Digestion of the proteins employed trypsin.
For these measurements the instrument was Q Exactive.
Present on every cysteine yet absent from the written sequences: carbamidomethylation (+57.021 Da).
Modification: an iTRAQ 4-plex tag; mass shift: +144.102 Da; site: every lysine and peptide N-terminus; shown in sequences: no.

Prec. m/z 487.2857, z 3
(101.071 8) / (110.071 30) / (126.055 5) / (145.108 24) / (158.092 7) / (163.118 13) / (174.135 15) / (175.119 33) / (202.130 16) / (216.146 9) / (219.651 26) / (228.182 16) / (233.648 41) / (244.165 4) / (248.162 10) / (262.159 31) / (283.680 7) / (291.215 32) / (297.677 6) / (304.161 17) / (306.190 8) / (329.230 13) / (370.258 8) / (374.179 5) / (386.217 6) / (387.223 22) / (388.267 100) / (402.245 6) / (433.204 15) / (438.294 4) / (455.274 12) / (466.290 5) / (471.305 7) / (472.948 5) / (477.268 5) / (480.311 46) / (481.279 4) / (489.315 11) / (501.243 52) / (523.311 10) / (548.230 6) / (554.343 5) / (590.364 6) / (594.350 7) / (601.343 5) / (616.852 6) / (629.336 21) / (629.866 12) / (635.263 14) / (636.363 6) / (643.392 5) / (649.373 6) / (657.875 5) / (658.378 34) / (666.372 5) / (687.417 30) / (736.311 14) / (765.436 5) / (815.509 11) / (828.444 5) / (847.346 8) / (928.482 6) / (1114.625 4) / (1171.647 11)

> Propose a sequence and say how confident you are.
  GPSDKPTTPK (0.99)

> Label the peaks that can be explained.
145.11 intact tag; 174.14 a1; 202.13 b1; 291.22 y1; 370.26 y2-H2O; 386.22 b3; 387.22 b5²⁺; 388.27 y2; 471.31 y3-H2O; 477.27 b7-H2O²⁺; 480.31 y6²⁺; 481.28 precursor-H2O³⁺; 489.32 y3; 501.24 b4; 590.36 y4; 629.87 y9²⁺; 687.42 y5